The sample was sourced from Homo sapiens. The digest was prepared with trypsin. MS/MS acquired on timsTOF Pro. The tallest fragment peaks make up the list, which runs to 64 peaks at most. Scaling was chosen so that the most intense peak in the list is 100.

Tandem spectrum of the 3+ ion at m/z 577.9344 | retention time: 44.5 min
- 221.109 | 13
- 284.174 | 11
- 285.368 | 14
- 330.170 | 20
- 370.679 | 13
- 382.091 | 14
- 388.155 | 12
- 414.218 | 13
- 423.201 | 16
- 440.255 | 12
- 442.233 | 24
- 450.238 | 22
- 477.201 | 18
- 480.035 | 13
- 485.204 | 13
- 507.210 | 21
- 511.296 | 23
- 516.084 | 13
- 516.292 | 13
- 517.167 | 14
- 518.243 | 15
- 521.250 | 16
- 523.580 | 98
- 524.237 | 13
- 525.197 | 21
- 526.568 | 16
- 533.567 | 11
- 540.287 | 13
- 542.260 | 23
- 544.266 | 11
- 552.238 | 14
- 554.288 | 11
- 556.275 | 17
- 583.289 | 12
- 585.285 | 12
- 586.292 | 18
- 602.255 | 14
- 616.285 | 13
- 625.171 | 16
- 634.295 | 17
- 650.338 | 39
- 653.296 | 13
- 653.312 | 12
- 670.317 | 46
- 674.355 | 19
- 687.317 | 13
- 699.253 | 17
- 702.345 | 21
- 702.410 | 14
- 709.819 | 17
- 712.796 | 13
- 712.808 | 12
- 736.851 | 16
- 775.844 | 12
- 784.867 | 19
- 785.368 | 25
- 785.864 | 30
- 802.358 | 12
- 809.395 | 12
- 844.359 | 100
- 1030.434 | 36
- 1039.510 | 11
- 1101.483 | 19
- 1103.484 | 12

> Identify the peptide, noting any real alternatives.
YPGAELAWC[+71.0371]QEEHK, very strong

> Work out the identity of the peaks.
284.174 y2, 507.210 y7-NH3++, 523.580 y13+++, 524.237 y4-H2O, 542.260 y4, 653.296 y5-NH3, 670.317 y5, 674.355 a7, 702.345 b7, 775.844 y13-H2O++, 784.867 y13++, 785.368 y13++ 13C, 785.864 y13++ 13C2, 844.359 y6, 1030.434 y7, 1101.483 y8